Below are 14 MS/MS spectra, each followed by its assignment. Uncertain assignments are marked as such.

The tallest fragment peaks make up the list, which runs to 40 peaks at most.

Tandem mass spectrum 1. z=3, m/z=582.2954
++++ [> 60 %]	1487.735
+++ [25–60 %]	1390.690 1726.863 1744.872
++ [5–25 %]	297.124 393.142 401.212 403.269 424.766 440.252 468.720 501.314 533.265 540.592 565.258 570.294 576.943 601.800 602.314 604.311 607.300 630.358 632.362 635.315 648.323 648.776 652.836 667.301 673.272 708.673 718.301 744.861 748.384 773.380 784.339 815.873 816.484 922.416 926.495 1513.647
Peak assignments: y5 (501.314), y6 +E (630.358), y10 2+ (601.800), y12 +ST (1390.690), y13 +P (1487.735), b7-NH3 (784.339), p (1744.872), int(PSTEEE) (673.272)
Assignment: EKPSTEEEK(+57.02)EVGGLR 0.25 or EKPSTEEE(+57.02)KEVGGLR 0.10

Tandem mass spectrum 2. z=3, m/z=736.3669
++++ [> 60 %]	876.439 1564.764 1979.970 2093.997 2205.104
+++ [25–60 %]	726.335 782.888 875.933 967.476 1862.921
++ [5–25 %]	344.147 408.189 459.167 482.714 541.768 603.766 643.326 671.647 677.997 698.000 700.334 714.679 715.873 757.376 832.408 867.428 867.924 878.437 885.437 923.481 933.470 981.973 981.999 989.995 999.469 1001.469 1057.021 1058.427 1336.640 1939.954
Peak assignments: y6 (757.376), y7 +Q (885.437), y8 +N (999.469), y11 +LSH (1336.640), y12 2+ +D (726.335), y13 +L (1564.764), y13 2+ (782.888), y14 2+ +V (832.408), y15 2+ +S (875.933), y17 2+ +DL (989.995), y18 +D (2093.997), b3 +LDD (344.147), b6 +LSV (643.326), y7-H2O (867.428), y10-NH3 2+ (603.766), y16-H2O 2+ (923.481), y15 2+ isotope (876.439)
Assignment: LDDLSVLDLSHNQLT(-18.01)EC(+57.02)PR 0.55 or LDDLSVLDLSHNQLTE(-18.01)C(+57.02)PR 0.30
From protein: Protein flightless-1 homolog (Flii, Q9JJ28)
Residues: 103-121

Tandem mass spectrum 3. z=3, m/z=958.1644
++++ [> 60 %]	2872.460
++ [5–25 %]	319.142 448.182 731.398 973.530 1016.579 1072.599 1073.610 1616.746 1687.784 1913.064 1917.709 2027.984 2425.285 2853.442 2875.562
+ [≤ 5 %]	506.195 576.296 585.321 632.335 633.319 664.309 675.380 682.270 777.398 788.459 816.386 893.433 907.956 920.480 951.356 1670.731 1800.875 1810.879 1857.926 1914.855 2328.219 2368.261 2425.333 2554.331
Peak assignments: y5 (632.335), y6 +V (731.398), y8 +EL (973.530), y9 +V (1072.599), y21 (2328.219), y22 +P (2425.285), y23 +E (2554.331), b3 +NGF (319.142), b4 +E (448.182), b8 (816.386), b15 (1616.746), b16 +A (1687.784), b17 +I (1800.875), b16-NH3 (1670.731), p (2872.460)
Assignment: NGFEPASLKEEVGEEAIVELVENGK(+57.02)K 0.25 or NGFEPASLKEEVGEEAIVELVE(+57.02)NGKK 0.15

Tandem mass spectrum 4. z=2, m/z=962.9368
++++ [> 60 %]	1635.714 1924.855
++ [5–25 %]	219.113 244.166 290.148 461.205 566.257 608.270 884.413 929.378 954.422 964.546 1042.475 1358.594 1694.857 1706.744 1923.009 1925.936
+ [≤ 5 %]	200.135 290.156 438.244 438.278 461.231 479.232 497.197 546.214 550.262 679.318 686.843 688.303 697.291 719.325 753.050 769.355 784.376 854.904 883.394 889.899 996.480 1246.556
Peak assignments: y2 +PK (244.166), y3 +H(+57.02) (438.244), y6 +ESD (769.355), y7 +C(+57.02) (929.378), y8 +I (1042.475), y10 +GF (1246.556), y11 2+ +E (688.303), y13 +PY (1635.714), y14 +A (1706.744), b2 +FA (219.113), b3 +A (290.148), b5 +PY (550.262), b6 +E (679.318), b8 +GF (883.394), b9 +I (996.480), y11-NH3 (1358.594), p-NH3 2+ (954.422), p (1924.855), int(APYE) (461.205)
Assignment: FAAPYEGFIC(+57.02)ESDH(+57.02)PK 0.70

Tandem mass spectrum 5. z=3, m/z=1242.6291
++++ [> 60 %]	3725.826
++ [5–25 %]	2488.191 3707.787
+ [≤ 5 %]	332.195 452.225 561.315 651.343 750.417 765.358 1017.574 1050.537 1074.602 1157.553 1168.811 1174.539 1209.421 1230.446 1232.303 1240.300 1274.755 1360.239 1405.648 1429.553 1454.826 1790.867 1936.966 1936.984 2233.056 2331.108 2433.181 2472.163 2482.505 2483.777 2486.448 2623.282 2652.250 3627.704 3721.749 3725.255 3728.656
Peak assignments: y3 +ANK (332.195), y6 +YGV (651.343), y7 +V (750.417), y10 +PGL (1017.574), y11 +G (1074.602), y20 (1936.984), y21 2+ +Y (1050.537), y25 (2623.282), b4 (452.225), b7 +PES (765.358), b21 (2331.108), b24 +SAY (2652.250), b21-NH3 2+ (1157.553), b23-NH3 (2472.163), p (3725.826)
Assignment: GSH(+57.02)IPESPLQFYVNYPNSGSVSAYGPGLVYGVANK 0.20 or (+57.02)-GSHIPESPLQFYVNYPNSGSVSAYGPGLVYGVANK 0.20

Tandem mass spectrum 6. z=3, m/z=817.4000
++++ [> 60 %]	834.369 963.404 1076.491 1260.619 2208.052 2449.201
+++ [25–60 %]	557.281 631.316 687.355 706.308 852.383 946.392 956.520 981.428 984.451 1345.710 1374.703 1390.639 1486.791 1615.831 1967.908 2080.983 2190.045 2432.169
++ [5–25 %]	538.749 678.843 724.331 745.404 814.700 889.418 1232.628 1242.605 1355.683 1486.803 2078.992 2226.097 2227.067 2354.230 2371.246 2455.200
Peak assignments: none
Assignment: no confident match

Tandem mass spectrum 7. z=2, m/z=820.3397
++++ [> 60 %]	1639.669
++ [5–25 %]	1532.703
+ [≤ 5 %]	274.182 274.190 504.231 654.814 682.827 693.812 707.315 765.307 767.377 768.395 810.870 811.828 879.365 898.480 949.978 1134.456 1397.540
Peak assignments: none
Assignment: no reliable match

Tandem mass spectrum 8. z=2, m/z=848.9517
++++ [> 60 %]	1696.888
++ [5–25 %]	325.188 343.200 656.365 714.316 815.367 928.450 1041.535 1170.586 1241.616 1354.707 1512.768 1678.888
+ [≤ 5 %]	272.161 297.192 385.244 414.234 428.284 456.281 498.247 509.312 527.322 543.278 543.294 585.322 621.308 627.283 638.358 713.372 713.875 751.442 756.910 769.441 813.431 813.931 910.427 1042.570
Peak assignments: y3 +H(+57.02)ER (498.247), y4 +E (627.283), y5 +S (714.316), y6 +T (815.367), y7 +L (928.450), y8 +L (1041.535), y9 +E (1170.586), y10 +A (1241.616), y10 2+ (621.308), y11 +I (1354.707), y12 2+ +A (713.372), y13 +S (1512.768), y14 2+ +L (813.431), b3 +ALS (272.161), b4 +A (343.200), b5 +I (456.281), b6 +A (527.322), b7 +E (656.365), b8 +L (769.441), y7-H2O (910.427), b4-H2O (325.188), b6-H2O (509.312), b7-H2O (638.358), b8-H2O (751.442), p (1696.888), int(LSAI) (385.244), y12 2+ isotope (713.875), y14 2+ isotope (813.931)
Assignment: ALSAIAELLTSEH(+57.02)ER 0.55 or ALSAIAELLTSEHE(+57.02)R 0.15

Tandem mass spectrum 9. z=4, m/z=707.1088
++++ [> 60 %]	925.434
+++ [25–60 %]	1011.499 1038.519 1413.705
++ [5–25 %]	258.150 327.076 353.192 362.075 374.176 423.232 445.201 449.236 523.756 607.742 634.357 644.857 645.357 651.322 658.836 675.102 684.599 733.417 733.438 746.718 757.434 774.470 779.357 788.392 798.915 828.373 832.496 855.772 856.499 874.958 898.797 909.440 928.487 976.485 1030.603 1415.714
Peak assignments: y6 (828.373), y7 +P (925.434), y8 +I (1038.519), y19 3+ (746.718), y22 3+ +IVD (855.772), y23 3+ +E (898.797), b3 +MEI (374.176), b8 (909.440), b9 2+ +H (523.756), b14 2+ (788.392), b14-H2O 2+ (779.357), int(HALT) (423.232)
Assignment: MEIVDHALHALTDEVIIPH(+57.02)SGWER 0.30 or MEIVDHALHALTDEVIIPHSGWE(+57.02)R 0.10

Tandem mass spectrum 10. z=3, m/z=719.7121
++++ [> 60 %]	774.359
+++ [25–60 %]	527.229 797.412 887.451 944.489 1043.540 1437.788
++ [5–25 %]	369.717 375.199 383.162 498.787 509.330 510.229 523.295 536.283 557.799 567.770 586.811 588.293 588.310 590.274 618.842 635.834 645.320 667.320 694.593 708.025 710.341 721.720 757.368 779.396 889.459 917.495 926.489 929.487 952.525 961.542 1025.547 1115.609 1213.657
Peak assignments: y6 (645.320), y7 +E (774.359), y8 +L (887.451), y11 2+ +AGV (557.799), y12 +V (1213.657), b9 (797.412), b10 +F (944.489), b11 +V (1043.540), b6-H2O (510.229), b9-H2O (779.396), b10-H2O (926.489), b11-H2O (1025.547)
Assignment: LAGGNDVGIFVAGVLED(+57.02)SPAAK 0.20 or LAGGNDVGIFVAGVLE(+57.02)DSPAAK 0.10 or LAGGNDVGIFVAGVLEDSPAAK(+57.02) 0.05

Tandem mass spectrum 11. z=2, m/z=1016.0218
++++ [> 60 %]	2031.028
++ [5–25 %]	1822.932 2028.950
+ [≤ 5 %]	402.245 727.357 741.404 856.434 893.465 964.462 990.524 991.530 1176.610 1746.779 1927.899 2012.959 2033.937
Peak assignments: y9 (893.465), y10 +P (990.524), y19 (1822.932), b8 (741.404), b9 +N(+0.98) (856.434), p (2031.028), y10 isotope (991.530)
Assignment: HAPPPAAVN(+0.98)GQPPPEPSAPAK 0.90
Share of listed intensity explained: 83%
From protein: La-related protein 1 (Larp1, Q6ZQ58)
Residues: 105-125

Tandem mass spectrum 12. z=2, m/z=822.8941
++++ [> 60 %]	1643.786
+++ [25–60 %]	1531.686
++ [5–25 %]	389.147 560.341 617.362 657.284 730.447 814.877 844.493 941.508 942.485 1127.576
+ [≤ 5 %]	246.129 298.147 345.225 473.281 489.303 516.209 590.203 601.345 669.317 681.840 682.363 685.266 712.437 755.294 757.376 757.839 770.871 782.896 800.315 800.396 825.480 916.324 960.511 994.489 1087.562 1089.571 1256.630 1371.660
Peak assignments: y4 (489.303), y5 +A (560.341), y6 +G (617.362), y7 +L (730.447), y8 +N (844.493), y11 +Q(-17.03)WD (1256.630), y12 +D (1371.660), y13 +C(+57.02) (1531.686), b3 +IC(+57.02)D (389.147), y7-H2O (712.437), y9-H2O (941.508), y9-NH3 (942.485), y10-H2O (1127.576), y13-NH3 2+ (757.839), a2 (246.129)
Assignment: IC(+57.02)DQ(-17.03)WDNLGALTQK 0.65 or IC(+57.02)DQWDN(-17.03)LGALTQK 0.05

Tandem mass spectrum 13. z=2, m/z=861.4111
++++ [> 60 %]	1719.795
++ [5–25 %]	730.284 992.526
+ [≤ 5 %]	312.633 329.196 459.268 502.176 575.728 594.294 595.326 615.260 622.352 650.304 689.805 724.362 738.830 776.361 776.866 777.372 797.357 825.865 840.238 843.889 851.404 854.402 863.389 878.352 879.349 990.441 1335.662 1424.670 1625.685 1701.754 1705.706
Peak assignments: y5 (595.326), y9 (992.526), y12 +DID (1335.662), b4 (502.176), b5 +I (615.260), b6 +D (730.284)
Assignment: (+57.02)-AEEDIDPNSVHSVPR 0.35

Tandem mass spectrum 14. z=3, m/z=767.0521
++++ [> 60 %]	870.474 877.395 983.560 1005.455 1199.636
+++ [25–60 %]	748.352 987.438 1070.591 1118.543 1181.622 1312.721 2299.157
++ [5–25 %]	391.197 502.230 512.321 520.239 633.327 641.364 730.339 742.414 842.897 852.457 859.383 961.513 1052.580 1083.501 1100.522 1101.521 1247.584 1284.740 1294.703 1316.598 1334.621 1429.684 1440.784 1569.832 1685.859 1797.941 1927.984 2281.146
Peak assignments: y3 +SER (391.197), y4 +E (520.239), y5 +L (633.327), y6 +D (748.352), y7 +E (877.395), y8 +Q (1005.455), y9 +L (1118.543), y10 +E (1247.584), y11 +S(-18.01) (1316.598), y12 +I (1429.684), b4 (512.321), b5 +E (641.364), b6 +T (742.414), b7 +Q (870.474), b8 +I (983.560), b9 +S(-18.01) (1052.580), b10 +E (1181.622), b11 +L (1294.703), y4-H2O (502.230), y6-H2O (730.339), y7-H2O (859.383), y8-H2O (987.438), y9-H2O (1100.522), y9-NH3 (1101.521), b7-H2O (852.457), p (2299.157)
Assignment: IRELETQIS(-18.01)ELQEDLESER 0.45 or IRELETQISE(-18.01)LQEDLESER 0.30 or IRELETQISELQE(-18.01)DLESER 0.05
From protein: Myosin-9 (Myh9, Q8VDD5)
Residues: 1106-1124

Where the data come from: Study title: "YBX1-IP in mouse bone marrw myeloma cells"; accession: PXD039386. The material is from Mus musculus. Sample details: material: bone marrow myeloma cells; treatment: immunoprecipitation with anti-YBX1 antibody; extract: YBX1 immunoprecipitate, in-gel trypsin digest. Proteolysis was carried out with trypsin. Spectra were acquired by CID fragmentation; the instrument was Q Exactive HF.